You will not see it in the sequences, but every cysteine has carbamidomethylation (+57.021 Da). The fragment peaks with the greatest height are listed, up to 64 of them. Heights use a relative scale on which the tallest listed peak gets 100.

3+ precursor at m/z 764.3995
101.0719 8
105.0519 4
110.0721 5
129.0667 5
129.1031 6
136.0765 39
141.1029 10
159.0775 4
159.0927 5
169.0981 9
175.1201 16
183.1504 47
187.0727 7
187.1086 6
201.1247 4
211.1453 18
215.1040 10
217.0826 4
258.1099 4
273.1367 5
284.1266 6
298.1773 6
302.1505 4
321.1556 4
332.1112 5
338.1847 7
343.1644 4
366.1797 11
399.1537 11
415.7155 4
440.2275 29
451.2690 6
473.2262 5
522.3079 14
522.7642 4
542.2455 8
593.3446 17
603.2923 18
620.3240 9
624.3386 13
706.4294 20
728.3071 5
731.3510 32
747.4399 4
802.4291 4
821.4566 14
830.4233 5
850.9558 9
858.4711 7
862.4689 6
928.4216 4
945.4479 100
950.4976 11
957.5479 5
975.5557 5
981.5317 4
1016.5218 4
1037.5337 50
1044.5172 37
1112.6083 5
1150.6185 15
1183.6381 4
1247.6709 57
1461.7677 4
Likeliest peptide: RAPDYQVDVPISEDLAALYR (99%)
Modifications: none
Elemental formula: C102H159N27O33
Backbone bonds with an ion: 16 of 19
Protein match: Peroxisomal hydratase-dehydrogenase-epimerase (FOX2, A0A1D8PJ13)
Residues: 785-804
Organism: Candida albicans
Order not fixed by the main ion series: R1-D4
Annotation:
101.0719 8 immonium Q
105.0519 4 unknown
110.0721 5 unknown
129.0667 5 unknown
129.1031 6 unknown
136.0765 39 immonium Y
141.1029 10 int(AP-CO)
159.0775 4 unknown
159.0927 5 unknown
169.0981 9 int(AP)
175.1201 16 y1
183.1504 47 int(PI-CO)
187.0727 7 unknown
187.1086 6 int(VD-CO)
201.1247 4 int(IS)
211.1453 18 int(PI)
215.1040 10 int(VD)
217.0826 4 int(SE)
258.1099 4 unknown
273.1367 5 unknown
284.1266 6 int(APD)
298.1773 6 int(PIS)
302.1505 4 b5^2
321.1556 4 y2-NH3
332.1112 5 int(SED)
338.1847 7 y2
343.1644 4 int(QVD)
366.1797 11 b6^2
399.1537 11 unknown
415.7155 4 b7^2
440.2275 29 b4
451.2690 6 y3
473.2262 5 b8^2
522.3079 14 y4
522.7642 4 b9^2
542.2455 8 int(PISED)
593.3446 17 y5
603.2923 18 b5
620.3240 9 unknown
624.3386 13 y11^2
706.4294 20 y6
728.3071 5 unknown
731.3510 32 b6
747.4399 4 unknown
802.4291 4 a7
821.4566 14 y7
830.4233 5 b7
850.9558 9 unknown
858.4711 7 unknown
862.4689 6 unknown
928.4216 4 b8-NH3
945.4479 100 b8
950.4976 11 y8
957.5479 5 unknown
975.5557 5 unknown
981.5317 4 unknown
1016.5218 4 a9
1037.5337 50 y9
1044.5172 37 b9
1112.6083 5 unknown
1150.6185 15 y10
1183.6381 4 unknown
1247.6709 57 y11
1461.7677 4 y13

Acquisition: Sample: Candida albicans. Conditions of this sample: material: isolated mitochondria; extract: FASP trypsin digest. Proteolytic enzyme: trypsin. Recorded with HCD fragmentation (instrument: LTQ Orbitrap Elite).